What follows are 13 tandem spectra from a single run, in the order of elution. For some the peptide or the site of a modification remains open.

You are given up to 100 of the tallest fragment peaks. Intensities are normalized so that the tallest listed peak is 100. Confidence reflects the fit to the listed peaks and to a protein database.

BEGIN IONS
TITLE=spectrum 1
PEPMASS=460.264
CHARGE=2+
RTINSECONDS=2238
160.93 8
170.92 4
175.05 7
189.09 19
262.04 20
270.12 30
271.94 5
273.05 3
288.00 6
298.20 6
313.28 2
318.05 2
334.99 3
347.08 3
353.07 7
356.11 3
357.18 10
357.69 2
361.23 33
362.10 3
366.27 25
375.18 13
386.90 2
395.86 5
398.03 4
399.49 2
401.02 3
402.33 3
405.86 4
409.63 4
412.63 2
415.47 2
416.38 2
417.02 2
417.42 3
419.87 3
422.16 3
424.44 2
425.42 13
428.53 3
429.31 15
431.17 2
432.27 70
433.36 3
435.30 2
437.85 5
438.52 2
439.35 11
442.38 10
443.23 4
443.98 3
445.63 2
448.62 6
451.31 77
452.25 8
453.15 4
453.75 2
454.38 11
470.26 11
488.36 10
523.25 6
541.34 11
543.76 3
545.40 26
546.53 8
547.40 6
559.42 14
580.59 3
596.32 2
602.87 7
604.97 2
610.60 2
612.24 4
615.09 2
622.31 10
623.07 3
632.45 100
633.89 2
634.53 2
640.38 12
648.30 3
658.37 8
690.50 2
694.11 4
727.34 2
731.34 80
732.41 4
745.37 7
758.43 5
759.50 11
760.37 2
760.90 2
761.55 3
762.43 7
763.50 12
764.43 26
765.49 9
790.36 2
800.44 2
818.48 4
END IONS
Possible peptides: not identified

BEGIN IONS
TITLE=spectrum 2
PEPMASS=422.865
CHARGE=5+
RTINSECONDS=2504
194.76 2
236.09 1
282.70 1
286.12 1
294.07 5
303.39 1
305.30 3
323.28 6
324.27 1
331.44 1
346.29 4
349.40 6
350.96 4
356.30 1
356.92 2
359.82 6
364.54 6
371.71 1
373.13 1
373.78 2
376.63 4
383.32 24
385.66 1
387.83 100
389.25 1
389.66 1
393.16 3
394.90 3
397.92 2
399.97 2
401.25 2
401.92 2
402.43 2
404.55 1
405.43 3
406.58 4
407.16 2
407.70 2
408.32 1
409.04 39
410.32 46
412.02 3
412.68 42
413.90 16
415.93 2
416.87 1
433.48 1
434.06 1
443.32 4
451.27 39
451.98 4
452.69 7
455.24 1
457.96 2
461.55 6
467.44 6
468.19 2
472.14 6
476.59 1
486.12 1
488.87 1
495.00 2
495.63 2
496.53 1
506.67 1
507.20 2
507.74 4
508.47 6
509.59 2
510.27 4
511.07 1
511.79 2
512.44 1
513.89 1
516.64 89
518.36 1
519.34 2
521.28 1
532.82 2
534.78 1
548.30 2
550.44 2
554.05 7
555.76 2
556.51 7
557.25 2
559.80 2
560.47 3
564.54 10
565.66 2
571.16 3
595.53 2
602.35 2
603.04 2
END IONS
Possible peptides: unidentified

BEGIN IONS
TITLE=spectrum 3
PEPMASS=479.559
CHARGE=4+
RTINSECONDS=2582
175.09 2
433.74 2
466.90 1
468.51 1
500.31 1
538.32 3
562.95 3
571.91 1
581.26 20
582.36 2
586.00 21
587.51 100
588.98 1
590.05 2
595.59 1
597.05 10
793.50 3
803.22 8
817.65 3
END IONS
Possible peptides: no peptide assigned

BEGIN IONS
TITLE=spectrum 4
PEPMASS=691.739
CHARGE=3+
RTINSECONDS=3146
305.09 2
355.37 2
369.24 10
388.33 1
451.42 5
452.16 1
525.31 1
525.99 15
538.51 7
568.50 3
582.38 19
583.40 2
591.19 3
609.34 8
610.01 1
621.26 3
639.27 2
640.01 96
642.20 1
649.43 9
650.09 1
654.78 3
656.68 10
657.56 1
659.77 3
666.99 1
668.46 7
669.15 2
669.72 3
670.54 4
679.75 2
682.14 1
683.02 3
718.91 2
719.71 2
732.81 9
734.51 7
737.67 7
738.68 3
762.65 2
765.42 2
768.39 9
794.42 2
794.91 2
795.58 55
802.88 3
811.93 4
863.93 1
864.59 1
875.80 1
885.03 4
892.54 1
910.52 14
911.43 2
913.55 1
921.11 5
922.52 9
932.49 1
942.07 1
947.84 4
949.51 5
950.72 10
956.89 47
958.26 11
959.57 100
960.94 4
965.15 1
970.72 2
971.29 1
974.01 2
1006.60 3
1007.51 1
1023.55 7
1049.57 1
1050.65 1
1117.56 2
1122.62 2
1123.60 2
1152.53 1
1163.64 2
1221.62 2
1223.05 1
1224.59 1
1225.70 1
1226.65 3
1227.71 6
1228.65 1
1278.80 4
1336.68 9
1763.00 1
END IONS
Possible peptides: no confident match

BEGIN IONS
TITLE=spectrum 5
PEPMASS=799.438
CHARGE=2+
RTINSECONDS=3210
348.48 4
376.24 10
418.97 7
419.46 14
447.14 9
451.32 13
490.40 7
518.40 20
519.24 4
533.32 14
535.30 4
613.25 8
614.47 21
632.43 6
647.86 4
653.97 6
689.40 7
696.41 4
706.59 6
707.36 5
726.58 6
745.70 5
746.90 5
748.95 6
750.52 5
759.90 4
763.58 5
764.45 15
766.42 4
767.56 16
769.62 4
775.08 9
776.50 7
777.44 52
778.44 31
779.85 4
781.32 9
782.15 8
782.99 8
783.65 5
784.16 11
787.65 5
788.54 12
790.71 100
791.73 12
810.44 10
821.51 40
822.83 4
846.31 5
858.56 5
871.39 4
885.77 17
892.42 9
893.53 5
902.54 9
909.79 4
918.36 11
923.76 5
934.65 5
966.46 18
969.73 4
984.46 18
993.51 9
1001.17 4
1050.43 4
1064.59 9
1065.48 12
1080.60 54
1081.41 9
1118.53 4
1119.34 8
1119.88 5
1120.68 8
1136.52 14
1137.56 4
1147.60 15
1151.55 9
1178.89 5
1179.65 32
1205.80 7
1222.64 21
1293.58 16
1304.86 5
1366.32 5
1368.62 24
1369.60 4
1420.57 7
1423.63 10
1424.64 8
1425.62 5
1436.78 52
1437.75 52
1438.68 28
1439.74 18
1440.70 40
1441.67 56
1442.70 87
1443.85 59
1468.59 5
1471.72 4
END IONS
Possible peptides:
* [+304.2071]-AAASTDYYK[+304.2071] | 90%
Annotated peaks:
376.24 → b(1)
419.46 → a(2)
451.32 → y(1)
490.40 → a(3)
518.40 → b(3)
519.24 → b(3) isotope
614.47 → y(2)
706.59 → b(5)
777.44 → y(3)
778.44 → y(3) isotope
790.71 → parent-H2O²⁺
821.51 → b(6)
892.42 → y(4)
893.53 → y(4) isotope
966.46 → b(7)-H2O
984.46 → b(7)
993.51 → y(5)
1080.60 → y(6)
1081.41 → y(6) isotope
1147.60 → b(8)
1151.55 → y(7)
1222.64 → y(8)

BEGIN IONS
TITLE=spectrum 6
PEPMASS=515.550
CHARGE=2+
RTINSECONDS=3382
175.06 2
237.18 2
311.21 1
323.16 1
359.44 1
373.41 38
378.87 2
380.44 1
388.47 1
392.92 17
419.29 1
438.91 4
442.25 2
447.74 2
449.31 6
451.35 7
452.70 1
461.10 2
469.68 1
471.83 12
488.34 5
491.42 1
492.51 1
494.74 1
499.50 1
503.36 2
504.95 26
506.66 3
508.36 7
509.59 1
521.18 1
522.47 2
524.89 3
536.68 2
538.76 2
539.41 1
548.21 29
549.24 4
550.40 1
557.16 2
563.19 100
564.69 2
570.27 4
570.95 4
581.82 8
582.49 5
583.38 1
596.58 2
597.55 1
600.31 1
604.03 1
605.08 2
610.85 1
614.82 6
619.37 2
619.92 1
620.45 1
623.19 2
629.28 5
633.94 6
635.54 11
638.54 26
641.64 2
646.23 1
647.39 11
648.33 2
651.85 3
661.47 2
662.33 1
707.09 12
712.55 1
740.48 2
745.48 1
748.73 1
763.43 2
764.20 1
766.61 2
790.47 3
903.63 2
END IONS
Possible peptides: none found

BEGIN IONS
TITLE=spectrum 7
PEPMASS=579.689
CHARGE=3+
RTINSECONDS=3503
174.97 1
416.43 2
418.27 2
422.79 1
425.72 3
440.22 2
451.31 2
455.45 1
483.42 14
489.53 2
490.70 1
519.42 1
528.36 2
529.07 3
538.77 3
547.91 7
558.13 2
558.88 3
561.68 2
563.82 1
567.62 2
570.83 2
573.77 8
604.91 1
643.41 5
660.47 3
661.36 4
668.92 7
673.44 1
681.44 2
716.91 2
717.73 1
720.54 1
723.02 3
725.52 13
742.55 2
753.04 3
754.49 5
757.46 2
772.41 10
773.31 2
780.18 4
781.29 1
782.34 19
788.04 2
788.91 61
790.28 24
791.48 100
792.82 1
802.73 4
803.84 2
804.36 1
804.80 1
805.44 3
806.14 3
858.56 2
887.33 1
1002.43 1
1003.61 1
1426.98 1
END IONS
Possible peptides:
* [+304.2071]-LK[+304.2071]DENGALIR | 99%
Annotated peaks:
425.72 → b(2)²⁺
483.42 → b(3)²⁺
547.91 → b(4)²⁺
573.77 → parent-H2O³⁺
643.41 → y(6)
668.92 → b(7)²⁺
725.52 → b(8)²⁺
754.49 → y(7)-H2O
772.41 → y(7)
773.31 → y(7) isotope
782.34 → b(9)²⁺

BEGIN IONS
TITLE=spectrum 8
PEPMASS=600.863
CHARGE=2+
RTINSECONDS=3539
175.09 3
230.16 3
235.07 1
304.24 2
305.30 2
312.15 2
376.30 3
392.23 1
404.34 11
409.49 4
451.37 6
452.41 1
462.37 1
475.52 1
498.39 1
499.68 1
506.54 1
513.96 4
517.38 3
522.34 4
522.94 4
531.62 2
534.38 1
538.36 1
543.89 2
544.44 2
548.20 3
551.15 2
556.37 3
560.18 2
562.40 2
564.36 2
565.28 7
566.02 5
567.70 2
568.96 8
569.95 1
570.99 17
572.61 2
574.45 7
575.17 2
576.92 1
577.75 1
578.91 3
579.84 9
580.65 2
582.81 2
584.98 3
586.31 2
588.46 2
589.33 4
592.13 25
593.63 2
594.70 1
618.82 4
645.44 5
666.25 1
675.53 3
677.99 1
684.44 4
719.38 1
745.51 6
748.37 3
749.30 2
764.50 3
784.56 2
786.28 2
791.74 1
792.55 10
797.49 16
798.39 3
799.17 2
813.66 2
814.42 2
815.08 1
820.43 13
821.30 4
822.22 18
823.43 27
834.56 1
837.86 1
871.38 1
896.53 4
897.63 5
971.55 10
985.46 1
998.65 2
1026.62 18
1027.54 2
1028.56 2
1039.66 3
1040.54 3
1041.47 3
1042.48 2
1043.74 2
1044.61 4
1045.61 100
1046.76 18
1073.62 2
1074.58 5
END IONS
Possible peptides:
* [+304.2071]-VLQFPHR | 80%
* something else | 20%
Annotated peaks:
175.09 → y(1)
376.30 → a(1)
404.34 → b(1)
517.38 → b(2)
556.37 → y(4)
592.13 → parent-H2O²⁺
645.44 → b(3)
684.44 → y(5)
764.50 → a(4)
792.55 → b(4)
797.49 → y(6)
798.39 → y(6) isotope
998.65 → a(6)
1026.62 → b(6)
1027.54 → b(6) isotope

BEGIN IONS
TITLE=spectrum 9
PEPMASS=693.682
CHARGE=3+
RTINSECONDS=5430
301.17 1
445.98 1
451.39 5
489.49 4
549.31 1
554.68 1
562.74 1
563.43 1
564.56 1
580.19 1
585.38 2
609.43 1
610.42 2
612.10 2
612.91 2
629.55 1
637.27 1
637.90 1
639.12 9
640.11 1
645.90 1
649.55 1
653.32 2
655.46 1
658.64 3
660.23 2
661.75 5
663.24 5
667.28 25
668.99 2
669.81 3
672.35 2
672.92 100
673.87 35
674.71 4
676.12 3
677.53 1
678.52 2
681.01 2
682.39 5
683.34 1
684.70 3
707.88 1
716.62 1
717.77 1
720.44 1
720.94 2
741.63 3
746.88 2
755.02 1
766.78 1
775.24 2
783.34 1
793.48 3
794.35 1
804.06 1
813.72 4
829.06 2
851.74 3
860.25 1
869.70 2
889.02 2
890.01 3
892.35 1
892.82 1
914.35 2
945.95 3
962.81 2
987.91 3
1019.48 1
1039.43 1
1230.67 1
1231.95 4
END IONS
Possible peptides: not identified

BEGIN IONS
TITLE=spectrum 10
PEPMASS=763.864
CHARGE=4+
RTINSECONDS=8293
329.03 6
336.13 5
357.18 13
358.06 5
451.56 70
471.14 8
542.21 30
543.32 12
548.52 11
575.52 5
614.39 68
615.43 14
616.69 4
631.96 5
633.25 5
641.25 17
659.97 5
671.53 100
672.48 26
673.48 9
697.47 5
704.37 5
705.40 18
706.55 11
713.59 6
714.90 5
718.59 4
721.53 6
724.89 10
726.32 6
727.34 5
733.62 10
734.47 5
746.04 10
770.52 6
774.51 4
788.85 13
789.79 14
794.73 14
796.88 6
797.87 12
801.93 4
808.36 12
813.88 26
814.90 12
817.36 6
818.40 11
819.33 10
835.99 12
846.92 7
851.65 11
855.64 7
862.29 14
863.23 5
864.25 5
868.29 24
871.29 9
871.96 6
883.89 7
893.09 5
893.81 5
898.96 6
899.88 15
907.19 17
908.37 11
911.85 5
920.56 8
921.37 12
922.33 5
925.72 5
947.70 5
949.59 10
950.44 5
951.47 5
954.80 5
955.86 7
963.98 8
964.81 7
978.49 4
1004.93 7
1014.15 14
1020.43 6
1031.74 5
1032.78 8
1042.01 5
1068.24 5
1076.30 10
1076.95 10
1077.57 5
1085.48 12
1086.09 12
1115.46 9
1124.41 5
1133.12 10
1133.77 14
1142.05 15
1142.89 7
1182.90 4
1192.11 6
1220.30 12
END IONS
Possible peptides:
* [+42.0106]-AGWNAYIDSLM[+15.9949]ADGTC[+57.0215]QDAAIVGYK[+304.2071] | 99%
From protein: Profilin-1 (Pfn1, P62962)
Annotated peaks:
357.18 → b(3)
451.56 → y(1)
542.21 → b(5)
543.32 → b(5) isotope
614.39 → y(2)
615.43 → y(2) isotope
671.53 → y(3)
672.48 → y(3) isotope
705.40 → b(6)
770.52 → y(4)
818.40 → b(7)
851.65 → y(13)²⁺
954.80 → y(6)
1020.43 → b(9)
1085.48 → b(20)²⁺
1133.12 → b(21)-H2O²⁺
1133.77 → b(10)
1142.05 → b(21)²⁺
1220.30 → b(23)²⁺

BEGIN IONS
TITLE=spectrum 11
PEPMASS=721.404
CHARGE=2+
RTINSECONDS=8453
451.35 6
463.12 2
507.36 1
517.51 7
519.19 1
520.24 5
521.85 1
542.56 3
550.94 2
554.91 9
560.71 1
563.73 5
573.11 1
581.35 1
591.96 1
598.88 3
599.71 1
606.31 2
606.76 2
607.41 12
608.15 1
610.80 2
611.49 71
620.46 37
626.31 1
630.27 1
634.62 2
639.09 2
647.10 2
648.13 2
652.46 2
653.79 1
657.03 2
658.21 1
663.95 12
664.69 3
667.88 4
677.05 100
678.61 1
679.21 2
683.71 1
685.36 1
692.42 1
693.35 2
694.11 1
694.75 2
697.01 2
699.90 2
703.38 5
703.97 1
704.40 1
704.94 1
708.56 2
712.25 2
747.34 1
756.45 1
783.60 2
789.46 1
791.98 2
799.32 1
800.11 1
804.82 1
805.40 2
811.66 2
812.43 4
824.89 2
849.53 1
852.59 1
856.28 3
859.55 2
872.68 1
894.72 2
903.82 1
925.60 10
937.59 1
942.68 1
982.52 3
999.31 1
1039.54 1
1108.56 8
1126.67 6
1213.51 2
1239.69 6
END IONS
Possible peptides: no confident match

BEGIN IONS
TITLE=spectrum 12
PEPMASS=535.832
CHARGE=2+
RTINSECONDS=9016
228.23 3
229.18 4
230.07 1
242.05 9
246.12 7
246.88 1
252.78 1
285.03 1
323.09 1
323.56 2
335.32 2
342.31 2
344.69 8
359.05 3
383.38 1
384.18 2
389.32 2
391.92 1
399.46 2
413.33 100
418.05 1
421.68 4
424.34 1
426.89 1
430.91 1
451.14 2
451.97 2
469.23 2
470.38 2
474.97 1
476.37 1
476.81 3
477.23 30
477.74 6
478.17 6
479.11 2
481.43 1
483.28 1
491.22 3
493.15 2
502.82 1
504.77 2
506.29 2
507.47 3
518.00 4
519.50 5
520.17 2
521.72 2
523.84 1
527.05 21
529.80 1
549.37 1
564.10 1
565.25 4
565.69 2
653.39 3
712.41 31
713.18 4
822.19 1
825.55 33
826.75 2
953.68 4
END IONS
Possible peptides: unidentified

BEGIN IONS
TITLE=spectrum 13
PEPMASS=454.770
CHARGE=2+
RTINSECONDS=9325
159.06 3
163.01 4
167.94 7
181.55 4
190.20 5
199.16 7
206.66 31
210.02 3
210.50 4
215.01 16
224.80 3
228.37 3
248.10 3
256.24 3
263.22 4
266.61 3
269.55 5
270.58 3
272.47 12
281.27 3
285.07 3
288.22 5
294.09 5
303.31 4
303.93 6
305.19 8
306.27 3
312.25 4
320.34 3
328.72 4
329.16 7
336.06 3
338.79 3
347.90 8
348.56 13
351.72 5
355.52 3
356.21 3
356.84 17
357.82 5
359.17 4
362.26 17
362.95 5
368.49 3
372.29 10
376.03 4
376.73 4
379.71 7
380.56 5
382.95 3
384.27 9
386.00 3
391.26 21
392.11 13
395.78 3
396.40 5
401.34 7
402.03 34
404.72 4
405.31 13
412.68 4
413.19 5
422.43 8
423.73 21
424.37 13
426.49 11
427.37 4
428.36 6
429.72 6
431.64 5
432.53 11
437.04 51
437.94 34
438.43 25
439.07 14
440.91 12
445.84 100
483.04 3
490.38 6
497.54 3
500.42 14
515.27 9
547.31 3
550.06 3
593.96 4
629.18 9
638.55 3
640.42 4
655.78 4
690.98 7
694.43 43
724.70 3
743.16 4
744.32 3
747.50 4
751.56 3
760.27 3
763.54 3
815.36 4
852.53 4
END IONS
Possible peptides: unknown

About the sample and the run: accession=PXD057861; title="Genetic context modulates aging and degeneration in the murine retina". Organism: Mus musculus. Recorded for this sample: material: retina; mixed conditions: nine mouse strains at 4, 12 and 18 months, both sexes, plus pooled carrier channel. Protease used: trypsin. Data were collected with CID fragmentation on Orbitrap Eclipse. Expect fragment mass errors of up to 0.5 m/z.